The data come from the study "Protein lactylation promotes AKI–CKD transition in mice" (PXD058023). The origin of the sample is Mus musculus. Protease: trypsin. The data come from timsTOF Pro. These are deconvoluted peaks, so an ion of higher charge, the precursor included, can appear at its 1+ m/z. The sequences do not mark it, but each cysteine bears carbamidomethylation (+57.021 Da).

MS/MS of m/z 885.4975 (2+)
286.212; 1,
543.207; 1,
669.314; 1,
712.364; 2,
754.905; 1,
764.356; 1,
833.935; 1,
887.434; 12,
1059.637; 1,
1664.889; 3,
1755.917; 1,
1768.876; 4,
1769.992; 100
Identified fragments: 1059.637 y9, 1769.992 precursor
Sequence: GWVRPDLGQLSKVTK[hydroxyisobutyryl] [less likely]; or GWVRPDLGQLSK[hydroxyisobutyryl]VTK [less likely]
The site of the modification is ambiguous.
Precursor neutral mass: 1768.980 Da